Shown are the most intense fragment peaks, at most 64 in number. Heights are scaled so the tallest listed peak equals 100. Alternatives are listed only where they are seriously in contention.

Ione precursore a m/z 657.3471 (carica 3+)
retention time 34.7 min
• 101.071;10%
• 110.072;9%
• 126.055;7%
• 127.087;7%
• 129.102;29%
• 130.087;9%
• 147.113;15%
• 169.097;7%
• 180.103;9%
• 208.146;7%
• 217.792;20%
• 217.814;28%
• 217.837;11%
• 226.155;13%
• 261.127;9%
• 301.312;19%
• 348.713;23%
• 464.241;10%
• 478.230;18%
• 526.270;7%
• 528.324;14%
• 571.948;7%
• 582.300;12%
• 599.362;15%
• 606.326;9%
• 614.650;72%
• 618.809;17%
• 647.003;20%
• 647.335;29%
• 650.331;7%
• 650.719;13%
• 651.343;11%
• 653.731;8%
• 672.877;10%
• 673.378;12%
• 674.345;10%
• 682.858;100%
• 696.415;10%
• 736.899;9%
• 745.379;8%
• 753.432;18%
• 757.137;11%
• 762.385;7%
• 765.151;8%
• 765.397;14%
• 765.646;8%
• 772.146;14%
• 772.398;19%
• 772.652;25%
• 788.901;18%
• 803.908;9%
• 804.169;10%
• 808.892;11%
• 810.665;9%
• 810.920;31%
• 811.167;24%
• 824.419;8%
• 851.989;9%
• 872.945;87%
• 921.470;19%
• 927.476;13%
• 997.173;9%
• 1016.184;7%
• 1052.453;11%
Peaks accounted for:
147.113: y1
682.858: y12++
788.901: y14++
824.419: y15++
872.945: y16++
582.300: y16+++
614.650: y17+++
226.155: b2
606.326: b6
129.102: y1-H2O
130.087: y1-NH3
261.127: y2-NH3
674.345: y12-NH3++
208.146: b2-H2O
651.343: p-H2O+++
478.230: int. PPAPD
Proposed peptide: KPPAPDPFARSSPRTSMK - 0.90
Modified residues: none; Intensity explained: 40%; Cleavages seen: 6 of 17; Protein: Rho-associated protein kinase 2 (Rock2, P70336); Protein positions: 1351-1368; Species: Mus musculus; Neutral mass: 1969.019 Da

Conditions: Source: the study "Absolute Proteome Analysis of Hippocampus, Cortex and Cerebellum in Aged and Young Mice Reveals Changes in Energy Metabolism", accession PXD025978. Origin (species): Mus musculus. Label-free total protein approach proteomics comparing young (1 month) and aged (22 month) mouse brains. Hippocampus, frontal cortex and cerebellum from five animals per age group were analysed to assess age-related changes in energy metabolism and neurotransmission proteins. Proteins were digested with trypsin. These are HCD spectra acquired on Q Exactive HF.